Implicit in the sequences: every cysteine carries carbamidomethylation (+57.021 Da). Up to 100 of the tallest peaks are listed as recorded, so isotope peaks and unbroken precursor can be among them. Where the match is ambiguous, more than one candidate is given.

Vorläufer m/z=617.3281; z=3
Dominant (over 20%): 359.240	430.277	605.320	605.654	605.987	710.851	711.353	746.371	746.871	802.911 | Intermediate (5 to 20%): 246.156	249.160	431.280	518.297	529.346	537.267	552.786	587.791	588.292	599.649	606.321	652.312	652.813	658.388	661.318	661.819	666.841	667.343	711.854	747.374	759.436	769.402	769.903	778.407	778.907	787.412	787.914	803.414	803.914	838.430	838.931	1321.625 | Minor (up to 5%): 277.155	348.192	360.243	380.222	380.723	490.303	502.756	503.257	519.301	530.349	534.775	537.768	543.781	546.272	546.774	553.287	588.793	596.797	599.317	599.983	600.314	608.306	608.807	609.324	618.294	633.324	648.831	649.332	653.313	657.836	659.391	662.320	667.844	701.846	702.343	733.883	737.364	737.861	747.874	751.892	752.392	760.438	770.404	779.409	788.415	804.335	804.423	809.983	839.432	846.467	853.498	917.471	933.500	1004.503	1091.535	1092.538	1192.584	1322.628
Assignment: YIAGIDIGNSSTEVALAR
Estimated probability: 0.99
Calculated mass: 1848.9581 Da | Error: +2.3 ppm | Explained intensity: 32% | Stretches of unproven order: Y1-I2, G4-I5, G8-N9, A17-R18
Fragment annotation: 246.156 is y(2); 249.160 is a(2); 277.155 is b(2); 348.192 is b(3); 359.240 is y(3); 360.243 is y(3)+i; 380.222 is y(7)^2; 380.723 is y(7)^2+i; 430.277 is y(4); 431.280 is y(4)+i; 490.303 is a(5); 518.297 is b(5); 519.301 is b(5)+i; 529.346 is y(5); 530.349 is y(5)+i; 543.781 is y(11)-18^2; 552.786 is y(11)^2; 553.287 is y(11)^2+i; 609.324 is y(12)^2; 633.324 is b(6); 657.836 is y(13)-18^2; 658.388 is y(6); 659.391 is y(6)+i; 666.841 is y(13)^2; 667.343 is y(13)^2+i; 667.844 is y(13)^2+2i; 751.892 is y(15)^2; 752.392 is y(15)^2+i; 759.436 is y(7); 760.438 is y(7)+i; 778.407 is y(16)-18^2; 778.907 is y(16)-18^2+i; 779.409 is y(16)-18^2+2i; 787.412 is y(16)^2; 787.914 is y(16)^2+i; 788.415 is y(16)^2+2i; 846.467 is y(8); 917.471 is b(9); 933.500 is y(9); 1004.503 is b(10); 1091.535 is b(11); 1092.538 is b(11)+i; 1192.584 is b(12); 1321.625 is b(13); 1322.628 is b(13)+i

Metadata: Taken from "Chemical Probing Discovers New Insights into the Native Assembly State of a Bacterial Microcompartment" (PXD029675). The sample was taken from Salmonella enterica subsp. enterica serovar Typhimurium str. LT2. Cleavage enzyme: trypsin. Instrument: Orbitrap Fusion Lumos; fragmentation: CID.